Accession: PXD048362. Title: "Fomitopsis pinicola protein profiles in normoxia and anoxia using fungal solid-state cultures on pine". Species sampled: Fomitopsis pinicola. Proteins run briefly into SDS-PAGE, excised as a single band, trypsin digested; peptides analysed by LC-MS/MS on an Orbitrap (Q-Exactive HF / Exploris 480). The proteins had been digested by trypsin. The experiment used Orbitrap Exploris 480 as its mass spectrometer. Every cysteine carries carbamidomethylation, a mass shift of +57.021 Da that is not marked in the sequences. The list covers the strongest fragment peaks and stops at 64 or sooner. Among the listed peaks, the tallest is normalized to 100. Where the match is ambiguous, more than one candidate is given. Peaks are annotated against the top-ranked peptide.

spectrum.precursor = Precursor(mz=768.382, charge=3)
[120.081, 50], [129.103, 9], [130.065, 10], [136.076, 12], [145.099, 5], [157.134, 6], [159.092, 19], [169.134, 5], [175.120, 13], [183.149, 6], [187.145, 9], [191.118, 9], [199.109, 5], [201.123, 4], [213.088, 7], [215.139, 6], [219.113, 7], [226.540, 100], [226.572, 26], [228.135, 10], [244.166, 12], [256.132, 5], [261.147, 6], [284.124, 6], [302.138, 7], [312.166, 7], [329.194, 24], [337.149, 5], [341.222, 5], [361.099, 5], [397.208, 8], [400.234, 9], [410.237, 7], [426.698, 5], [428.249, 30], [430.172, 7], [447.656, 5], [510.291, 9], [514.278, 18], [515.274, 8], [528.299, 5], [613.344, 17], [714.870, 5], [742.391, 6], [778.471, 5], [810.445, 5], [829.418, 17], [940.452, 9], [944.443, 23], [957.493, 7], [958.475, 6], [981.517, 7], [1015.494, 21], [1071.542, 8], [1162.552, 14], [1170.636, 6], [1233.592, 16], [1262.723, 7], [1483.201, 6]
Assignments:
* 175.120 = y1+ +R
* 329.194 = y3+ +PG
* 400.234 = y4+ +A
* 514.278 = y5+ +N
* 613.344 = y6+ +V
* 742.391 = y7+ +E
* 829.418 = y8+ +S
* 944.443 = y9+ +D
* 1015.494 = y10+ +A
* 1162.552 = y11+ +F
* 1233.592 = y12+ +A
* 302.138 = b3+ +ETA
* 528.299 = b5+ +LI
* 312.166 = y3-NH3+
* 213.088 = b2-H2O+
* 284.124 = b3-H2O+
* 397.208 = b4-H2O+
* 510.291 = b5-H2O+
* 940.452 = b8-NH3+
* 191.118 = int(AF-CO)
* 219.113 = int(AF)
* 430.172 = int(DQW)
* 120.081 = immonium F
* 159.092 = immonium W
Peptide call: ETALIDQWIAFADSEVNAPGR (near certain)
Mods: none | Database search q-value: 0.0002 | From protein: Elongation factor 1-gamma (FOMPIDRAFT_1025472, S8DUG1)